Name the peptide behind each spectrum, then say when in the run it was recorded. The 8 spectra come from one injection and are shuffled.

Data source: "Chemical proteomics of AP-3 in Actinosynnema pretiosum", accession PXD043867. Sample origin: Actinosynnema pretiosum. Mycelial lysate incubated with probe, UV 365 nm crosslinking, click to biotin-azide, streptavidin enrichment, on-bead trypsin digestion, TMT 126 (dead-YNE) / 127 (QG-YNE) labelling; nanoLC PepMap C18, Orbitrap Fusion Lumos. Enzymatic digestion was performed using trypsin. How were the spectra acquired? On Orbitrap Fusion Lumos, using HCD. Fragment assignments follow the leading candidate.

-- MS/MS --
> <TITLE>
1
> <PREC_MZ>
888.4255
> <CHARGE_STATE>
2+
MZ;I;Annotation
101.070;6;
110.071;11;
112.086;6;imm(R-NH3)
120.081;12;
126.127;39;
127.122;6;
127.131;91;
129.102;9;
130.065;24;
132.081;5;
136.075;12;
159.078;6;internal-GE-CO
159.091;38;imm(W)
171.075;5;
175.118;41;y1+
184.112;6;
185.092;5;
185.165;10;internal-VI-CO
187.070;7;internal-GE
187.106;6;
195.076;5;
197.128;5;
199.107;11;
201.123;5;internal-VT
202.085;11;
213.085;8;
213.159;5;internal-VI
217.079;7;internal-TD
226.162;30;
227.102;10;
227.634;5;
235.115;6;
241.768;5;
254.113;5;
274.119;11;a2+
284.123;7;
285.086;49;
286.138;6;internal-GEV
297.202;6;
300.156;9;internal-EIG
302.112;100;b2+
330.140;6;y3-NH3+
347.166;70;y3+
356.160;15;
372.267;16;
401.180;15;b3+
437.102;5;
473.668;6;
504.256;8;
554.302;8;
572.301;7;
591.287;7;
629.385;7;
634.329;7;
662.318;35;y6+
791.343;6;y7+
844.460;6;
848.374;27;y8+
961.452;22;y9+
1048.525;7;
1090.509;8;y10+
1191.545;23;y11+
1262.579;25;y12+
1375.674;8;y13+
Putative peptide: WDVIATEIGEVTDGDR
Match confidence: secure
Other contenders: -
Recorded at 49.4 min

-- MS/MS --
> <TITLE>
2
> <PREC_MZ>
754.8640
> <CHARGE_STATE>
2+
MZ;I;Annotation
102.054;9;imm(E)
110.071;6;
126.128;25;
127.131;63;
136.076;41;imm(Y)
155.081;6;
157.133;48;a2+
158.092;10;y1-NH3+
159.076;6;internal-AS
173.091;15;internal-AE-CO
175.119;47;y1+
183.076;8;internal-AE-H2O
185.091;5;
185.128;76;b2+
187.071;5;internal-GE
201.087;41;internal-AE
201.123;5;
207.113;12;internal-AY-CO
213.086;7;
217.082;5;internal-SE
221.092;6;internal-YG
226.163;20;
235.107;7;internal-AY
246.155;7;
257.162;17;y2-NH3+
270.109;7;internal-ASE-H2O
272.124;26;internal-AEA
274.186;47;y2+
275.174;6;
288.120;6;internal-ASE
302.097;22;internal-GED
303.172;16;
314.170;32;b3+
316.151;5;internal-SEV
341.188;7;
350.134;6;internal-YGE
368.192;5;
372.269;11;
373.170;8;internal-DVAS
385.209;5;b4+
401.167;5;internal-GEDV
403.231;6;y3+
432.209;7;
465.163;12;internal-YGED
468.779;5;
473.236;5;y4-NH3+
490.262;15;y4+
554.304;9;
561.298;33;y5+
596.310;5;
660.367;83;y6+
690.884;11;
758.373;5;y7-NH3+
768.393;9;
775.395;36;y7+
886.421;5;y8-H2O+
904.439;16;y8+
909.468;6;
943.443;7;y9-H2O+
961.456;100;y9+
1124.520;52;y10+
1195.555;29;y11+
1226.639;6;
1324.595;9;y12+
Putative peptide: LAEAYGEDVASEVR
Match confidence: secure
Other contenders: -
Recorded at 31.4 min

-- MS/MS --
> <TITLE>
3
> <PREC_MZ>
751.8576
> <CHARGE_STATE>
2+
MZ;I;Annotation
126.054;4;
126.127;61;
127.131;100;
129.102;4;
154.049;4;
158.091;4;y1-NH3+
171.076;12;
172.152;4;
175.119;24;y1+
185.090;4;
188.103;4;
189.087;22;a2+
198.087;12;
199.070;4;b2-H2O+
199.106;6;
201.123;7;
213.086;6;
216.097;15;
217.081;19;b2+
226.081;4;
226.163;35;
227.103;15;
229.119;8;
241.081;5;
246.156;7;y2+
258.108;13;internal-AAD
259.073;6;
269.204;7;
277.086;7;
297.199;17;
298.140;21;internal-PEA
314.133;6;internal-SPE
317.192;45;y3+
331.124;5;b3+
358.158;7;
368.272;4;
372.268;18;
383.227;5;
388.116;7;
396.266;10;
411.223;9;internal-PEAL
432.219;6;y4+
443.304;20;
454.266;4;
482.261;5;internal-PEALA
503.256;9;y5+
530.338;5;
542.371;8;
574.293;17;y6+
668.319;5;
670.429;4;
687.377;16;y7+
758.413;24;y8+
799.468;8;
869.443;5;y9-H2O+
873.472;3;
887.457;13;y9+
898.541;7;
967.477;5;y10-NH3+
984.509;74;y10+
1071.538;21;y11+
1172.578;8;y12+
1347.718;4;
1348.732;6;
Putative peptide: SENTSPEALAADAAR
Match confidence: secure
Other contenders: -
Recorded at 28.8 min

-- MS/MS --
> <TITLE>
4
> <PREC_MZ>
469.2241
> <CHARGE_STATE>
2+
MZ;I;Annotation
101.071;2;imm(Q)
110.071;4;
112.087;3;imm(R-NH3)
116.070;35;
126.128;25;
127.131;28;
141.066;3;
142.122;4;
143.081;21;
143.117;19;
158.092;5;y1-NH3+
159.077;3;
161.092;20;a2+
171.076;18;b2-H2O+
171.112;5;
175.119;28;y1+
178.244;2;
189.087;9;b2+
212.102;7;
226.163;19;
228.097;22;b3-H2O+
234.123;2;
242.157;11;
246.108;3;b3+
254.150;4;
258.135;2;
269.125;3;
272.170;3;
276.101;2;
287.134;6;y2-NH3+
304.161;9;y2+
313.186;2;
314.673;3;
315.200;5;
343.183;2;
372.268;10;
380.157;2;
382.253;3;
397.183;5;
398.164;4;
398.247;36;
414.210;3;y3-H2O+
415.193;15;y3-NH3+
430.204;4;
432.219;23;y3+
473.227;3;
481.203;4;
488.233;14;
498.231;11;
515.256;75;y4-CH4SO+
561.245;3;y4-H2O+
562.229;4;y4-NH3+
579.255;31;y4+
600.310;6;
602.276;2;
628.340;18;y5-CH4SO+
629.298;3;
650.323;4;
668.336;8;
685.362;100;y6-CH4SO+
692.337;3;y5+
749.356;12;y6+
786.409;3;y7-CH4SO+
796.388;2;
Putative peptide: STGIM(+15.99)QER
Match confidence: secure
Other contenders: -
Recorded at 13.4 min

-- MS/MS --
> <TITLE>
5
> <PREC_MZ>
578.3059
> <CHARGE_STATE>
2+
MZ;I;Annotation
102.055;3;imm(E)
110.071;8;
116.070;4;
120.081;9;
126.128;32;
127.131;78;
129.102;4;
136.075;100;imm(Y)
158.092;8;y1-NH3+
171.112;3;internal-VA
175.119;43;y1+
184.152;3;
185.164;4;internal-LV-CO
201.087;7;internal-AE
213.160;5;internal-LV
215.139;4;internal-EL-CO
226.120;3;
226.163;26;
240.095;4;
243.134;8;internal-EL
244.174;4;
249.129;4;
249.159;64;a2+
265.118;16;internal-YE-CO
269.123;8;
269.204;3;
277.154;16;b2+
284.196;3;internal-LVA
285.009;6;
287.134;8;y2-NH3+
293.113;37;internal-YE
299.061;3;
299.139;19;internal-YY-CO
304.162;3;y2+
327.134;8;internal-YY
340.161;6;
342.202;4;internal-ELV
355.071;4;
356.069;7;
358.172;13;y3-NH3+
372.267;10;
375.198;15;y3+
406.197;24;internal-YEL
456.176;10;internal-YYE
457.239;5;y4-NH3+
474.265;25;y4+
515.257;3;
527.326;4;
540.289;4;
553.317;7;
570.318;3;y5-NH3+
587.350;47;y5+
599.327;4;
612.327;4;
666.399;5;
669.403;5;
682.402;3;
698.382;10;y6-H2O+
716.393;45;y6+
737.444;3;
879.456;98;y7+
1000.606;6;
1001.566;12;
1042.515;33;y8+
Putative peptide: IYYELVAER
Match confidence: secure
Other contenders: -
Recorded at 34.0 min

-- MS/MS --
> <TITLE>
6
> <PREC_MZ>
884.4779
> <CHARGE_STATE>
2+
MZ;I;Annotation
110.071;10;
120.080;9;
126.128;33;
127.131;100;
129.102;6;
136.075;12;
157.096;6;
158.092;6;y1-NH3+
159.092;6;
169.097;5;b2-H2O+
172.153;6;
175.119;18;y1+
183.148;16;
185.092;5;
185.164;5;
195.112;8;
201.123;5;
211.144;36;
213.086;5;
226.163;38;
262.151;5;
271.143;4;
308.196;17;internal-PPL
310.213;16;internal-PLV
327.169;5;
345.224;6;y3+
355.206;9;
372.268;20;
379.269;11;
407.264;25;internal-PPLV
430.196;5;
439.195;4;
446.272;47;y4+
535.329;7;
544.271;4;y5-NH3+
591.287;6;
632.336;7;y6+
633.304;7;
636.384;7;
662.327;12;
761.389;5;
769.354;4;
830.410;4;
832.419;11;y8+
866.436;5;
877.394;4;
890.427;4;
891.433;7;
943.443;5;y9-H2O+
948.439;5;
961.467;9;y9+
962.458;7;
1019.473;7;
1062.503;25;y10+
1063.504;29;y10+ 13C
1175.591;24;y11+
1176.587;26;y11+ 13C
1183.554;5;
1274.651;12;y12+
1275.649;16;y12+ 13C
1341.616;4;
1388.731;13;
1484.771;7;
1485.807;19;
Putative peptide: VSPPLVITEAEADTGLR
Match confidence: secure
Other contenders: -
Recorded at 46.2 min

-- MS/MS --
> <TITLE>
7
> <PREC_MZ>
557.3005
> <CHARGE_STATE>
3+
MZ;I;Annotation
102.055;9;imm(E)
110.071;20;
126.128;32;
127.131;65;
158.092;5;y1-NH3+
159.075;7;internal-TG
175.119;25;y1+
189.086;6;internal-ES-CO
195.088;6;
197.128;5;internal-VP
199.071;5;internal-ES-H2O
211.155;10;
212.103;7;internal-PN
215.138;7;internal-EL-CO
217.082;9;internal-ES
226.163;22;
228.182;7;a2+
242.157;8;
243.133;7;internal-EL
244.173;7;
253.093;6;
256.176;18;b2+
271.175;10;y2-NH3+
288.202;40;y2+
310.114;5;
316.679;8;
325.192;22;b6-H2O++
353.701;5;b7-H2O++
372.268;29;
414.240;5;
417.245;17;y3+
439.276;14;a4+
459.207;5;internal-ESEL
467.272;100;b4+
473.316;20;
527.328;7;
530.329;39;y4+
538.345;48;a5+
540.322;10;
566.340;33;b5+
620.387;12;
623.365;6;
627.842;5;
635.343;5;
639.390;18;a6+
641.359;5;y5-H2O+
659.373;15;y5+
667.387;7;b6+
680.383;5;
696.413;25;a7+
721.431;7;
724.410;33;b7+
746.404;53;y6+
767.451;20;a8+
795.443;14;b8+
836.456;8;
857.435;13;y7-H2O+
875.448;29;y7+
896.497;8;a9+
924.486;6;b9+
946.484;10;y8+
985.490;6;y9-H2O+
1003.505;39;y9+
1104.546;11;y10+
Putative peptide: RVPNVTGAESELEIR
Match confidence: secure
Other contenders: -
Recorded at 32.3 min

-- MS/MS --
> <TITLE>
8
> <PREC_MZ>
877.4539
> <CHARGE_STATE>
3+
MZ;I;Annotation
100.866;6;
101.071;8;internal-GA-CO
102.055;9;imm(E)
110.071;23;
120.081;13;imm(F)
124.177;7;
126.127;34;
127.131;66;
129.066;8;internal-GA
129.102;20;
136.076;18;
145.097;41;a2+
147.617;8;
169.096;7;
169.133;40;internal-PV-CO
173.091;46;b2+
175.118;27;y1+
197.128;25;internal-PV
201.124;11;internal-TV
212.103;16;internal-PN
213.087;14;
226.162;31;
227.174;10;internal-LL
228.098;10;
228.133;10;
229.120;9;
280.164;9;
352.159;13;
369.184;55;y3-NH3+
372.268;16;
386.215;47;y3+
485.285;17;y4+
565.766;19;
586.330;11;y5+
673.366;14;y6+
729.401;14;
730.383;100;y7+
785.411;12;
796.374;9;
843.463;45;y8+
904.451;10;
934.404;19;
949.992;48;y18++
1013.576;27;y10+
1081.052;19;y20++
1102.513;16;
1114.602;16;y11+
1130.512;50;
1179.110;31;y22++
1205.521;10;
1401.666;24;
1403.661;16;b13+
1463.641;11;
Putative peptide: TATPVFDGAREEEITGLLGSTVPNR
Match confidence: secure
Other contenders: -
Recorded at 46.4 min